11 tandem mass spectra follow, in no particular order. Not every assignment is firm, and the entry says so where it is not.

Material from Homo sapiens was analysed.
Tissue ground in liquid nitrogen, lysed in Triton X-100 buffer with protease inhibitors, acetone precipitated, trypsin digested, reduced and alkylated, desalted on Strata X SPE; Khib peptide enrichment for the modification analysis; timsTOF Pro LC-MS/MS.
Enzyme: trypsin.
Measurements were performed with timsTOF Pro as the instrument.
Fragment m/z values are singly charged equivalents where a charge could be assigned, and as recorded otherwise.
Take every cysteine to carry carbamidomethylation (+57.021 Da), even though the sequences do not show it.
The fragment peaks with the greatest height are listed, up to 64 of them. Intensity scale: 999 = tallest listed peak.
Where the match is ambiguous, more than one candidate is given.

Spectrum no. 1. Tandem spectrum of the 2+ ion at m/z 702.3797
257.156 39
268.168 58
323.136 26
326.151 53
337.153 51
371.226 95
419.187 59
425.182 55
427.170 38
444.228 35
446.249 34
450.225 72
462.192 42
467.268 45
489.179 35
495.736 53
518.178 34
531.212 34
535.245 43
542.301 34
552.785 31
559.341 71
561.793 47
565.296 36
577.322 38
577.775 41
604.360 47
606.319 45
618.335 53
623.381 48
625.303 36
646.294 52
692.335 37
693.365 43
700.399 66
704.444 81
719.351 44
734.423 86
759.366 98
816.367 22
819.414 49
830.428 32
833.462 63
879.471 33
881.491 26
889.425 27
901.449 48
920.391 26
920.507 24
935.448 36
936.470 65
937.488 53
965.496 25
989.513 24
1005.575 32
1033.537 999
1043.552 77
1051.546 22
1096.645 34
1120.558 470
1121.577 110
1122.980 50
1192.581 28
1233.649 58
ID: GLISPSDFAQLQK [90%]
Molecular formula: C63H102N16O20
Protein match: Diacylglycerol kinase alpha (DGKA, P23743)
Position in protein: 6-18
What each peak is:
| m/z | ion |
|---|---|
| 1033.537 | y9 |
| 1120.558 | y10 |
| 371.226 | b4 |
| 734.423 | y6 |
| 936.470 | y8 |
| 1233.649 | y11 |
| 693.365 | precursor-18^2 |

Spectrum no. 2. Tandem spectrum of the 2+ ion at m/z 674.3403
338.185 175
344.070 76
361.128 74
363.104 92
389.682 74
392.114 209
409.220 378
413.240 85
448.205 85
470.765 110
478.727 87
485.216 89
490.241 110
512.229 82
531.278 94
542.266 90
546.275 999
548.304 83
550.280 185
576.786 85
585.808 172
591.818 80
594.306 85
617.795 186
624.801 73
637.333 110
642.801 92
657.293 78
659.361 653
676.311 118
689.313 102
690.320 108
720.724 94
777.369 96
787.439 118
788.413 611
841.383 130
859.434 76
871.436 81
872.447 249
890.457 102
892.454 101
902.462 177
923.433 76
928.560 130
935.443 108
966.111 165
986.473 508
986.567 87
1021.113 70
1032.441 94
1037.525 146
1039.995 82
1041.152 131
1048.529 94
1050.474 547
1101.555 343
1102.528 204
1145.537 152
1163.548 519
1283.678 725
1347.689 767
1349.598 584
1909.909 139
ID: LALDM[+15.9949]EIHAYR [99%]
Molecular formula: C59H94N16O18S
Protein match: Prelamin-A/C (LMNA, P02545)
Position in protein: 367-377
What each peak is:
| m/z | ion |
|---|---|
| 546.275 | y4 |
| 659.361 | y5 |
| 788.413 | y6 |
| 1050.474 | y8 |
| 1163.548 | y9 |
| 986.473 | y8-64 |
| 409.220 | y3 |
| 392.114 | internal DM[+15.9949]E |
| 617.795 | y10^2 |
| 338.185 | y2 |
| 1145.537 | y9-18 |
| 935.443 | y7 |
| 689.313 | b6 |
| 1032.441 | y8-18 |
| 542.266 | b5-18 |
| 413.240 | b4 |

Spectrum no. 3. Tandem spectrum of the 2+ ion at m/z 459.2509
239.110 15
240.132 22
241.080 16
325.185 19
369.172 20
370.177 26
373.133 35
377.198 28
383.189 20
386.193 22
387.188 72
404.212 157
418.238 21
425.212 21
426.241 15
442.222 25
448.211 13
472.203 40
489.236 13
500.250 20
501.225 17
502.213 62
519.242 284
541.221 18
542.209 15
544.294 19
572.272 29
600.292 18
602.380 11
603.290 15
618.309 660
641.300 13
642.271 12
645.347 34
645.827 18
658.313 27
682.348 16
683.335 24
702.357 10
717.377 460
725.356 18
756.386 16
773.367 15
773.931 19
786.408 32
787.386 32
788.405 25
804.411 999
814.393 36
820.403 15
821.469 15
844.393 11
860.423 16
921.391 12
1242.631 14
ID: LSVVDQEK [95%]
Molecular formula: C39H68N10O15
Protein match: Beta-enolase (ENO3, P13929)
Position in protein: 82-89
What each peak is:
| m/z | ion |
|---|---|
| 804.411 | y7 |
| 618.309 | y5 |
| 717.377 | y6 |
| 519.242 | y4 |
| 404.212 | y3 |
| 387.188 | y3-17 |
| 502.213 | y4-17 |
| 472.203 | internal VDQE |
| 373.133 | internal DQE |
| 787.386 | y7-17 |
| 786.408 | y7-18 |
| 600.292 | y5-18 |
| 501.225 | y4-18 |

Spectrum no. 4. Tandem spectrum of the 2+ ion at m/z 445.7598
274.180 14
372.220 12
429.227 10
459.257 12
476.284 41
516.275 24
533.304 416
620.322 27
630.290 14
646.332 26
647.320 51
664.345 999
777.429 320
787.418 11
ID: ILMGSTLR [95%]
Molecular formula: C38H71N11O11S
What each peak is:
| m/z | ion |
|---|---|
| 664.345 | y6 |
| 533.304 | y5 |
| 777.429 | y7 |
| 647.320 | y6-17 |
| 476.284 | y4 |
| 646.332 | y6-18 |
| 516.275 | y5-17 |
| 372.220 | y3-17 |
| 459.257 | y4-17 |

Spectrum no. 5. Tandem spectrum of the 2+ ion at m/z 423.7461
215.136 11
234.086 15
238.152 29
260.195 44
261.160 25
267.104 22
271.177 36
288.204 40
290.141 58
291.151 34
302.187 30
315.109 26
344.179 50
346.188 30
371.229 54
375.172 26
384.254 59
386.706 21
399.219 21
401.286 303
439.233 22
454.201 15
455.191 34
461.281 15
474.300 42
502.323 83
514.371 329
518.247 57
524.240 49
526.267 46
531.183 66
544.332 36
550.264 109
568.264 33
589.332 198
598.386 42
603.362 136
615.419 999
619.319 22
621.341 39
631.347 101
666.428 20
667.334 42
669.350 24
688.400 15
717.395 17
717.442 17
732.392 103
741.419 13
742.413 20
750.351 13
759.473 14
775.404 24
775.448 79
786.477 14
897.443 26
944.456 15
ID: ACTILLR [95%]
Molecular formula: C36H67N11O10S
Protein match: T-complex protein 1 subunit gamma (CCT3, P49368)
Position in protein: 371-377
What each peak is:
| m/z | ion |
|---|---|
| 615.419 | y5 |
| 514.371 | y4 |
| 401.286 | y3 |
| 775.448 | y6 |
| 384.254 | y3-17 |
| 598.386 | y5-17 |
| 288.204 | y2 |
| 271.177 | y2-17 |
| 315.109 | b3-18 |
| 375.172 | internal CTI |

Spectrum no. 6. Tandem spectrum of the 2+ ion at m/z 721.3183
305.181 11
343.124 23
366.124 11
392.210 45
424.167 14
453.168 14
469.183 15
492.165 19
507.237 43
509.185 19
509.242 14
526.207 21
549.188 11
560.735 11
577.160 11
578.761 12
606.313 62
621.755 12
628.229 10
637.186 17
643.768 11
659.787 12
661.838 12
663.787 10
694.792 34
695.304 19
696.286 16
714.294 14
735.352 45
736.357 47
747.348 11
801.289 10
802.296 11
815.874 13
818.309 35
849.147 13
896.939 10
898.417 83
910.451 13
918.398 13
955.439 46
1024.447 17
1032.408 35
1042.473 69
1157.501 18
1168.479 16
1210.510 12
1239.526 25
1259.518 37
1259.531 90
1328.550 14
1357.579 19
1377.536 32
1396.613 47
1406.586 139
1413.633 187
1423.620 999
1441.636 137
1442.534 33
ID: unknown

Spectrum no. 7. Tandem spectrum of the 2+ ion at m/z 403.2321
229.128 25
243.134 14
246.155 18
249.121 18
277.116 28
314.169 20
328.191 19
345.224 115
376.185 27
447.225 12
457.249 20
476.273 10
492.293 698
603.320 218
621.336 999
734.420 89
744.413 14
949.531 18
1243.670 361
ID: ALEFVAR [90%]
Molecular formula: C37H60N10O10
Protein match: Collagen alpha-3(VI) chain (COL6A3, P12111)
Position in protein: 1519-1525
What each peak is:
| m/z | ion |
|---|---|
| 621.336 | y5 |
| 492.293 | y4 |
| 603.320 | y5-18 |
| 345.224 | y3 |
| 734.420 | y6 |
| 277.116 | internal EF |
| 376.185 | internal EFV |
| 229.128 | y2-17 |
| 314.169 | b3 |
| 246.155 | y2 |
| 249.121 | internal EF-28 |
| 243.134 | internal LE |
| 447.225 | internal EFVA |

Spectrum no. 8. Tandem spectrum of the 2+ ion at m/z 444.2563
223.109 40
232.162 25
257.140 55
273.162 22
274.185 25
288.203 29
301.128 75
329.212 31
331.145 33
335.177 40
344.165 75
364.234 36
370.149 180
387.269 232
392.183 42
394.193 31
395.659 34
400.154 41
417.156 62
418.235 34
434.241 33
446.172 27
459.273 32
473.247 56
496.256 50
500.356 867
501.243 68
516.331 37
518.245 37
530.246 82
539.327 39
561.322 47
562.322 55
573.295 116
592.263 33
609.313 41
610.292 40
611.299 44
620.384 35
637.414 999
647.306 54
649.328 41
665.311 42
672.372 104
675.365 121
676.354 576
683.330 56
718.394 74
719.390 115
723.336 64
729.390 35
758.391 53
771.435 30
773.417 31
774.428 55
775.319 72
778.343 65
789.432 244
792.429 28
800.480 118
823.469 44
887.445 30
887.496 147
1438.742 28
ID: SYHLLVR [75%]
What each peak is:
| m/z | ion |
|---|---|
| 637.414 | y5 |
| 500.356 | y4 |
| 387.269 | y3 |
| 370.149 | b3-18 |
| 800.480 | y6 |
| 301.128 | internal YH |
| 501.243 | b4 |
| 473.247 | a4 |
| 223.109 | a2 |
| 364.234 | internal HLL |
| 620.384 | y5-17 |
| 274.185 | y2 |

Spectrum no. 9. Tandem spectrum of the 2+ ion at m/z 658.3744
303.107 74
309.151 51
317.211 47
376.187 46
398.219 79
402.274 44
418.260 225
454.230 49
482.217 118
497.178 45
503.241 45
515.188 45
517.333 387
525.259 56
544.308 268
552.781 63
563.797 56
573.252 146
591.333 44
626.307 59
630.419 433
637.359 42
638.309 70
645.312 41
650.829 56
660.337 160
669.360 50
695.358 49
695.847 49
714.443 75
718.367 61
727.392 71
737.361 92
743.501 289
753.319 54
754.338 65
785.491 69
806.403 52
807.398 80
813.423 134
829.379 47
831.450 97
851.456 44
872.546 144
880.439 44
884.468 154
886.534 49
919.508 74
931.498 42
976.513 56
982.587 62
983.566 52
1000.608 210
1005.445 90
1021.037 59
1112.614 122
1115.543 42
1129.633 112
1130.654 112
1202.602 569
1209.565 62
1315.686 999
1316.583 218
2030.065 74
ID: no peptide assigned

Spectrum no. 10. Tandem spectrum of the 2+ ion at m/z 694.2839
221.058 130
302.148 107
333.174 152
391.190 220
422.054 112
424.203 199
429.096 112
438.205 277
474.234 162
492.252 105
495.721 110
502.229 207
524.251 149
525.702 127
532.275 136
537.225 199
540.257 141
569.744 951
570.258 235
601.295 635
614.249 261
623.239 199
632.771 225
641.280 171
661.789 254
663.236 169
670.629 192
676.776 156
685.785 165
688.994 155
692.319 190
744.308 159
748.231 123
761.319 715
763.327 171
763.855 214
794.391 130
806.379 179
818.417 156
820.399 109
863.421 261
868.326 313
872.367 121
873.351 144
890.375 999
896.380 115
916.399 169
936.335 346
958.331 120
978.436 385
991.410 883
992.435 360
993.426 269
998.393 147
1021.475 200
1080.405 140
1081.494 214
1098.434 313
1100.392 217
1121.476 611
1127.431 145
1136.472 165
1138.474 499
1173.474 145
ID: none found

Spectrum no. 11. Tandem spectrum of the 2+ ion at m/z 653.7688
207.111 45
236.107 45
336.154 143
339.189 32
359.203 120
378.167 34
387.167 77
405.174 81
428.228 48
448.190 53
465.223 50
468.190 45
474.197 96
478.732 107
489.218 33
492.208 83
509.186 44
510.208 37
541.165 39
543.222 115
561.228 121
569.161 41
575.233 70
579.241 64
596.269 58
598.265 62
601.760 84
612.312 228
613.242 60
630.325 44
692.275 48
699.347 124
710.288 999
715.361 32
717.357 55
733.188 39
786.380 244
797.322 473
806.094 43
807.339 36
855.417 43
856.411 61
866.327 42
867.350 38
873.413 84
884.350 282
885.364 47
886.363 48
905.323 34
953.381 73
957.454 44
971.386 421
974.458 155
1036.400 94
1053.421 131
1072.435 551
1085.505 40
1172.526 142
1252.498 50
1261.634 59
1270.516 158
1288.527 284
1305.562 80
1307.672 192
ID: unidentified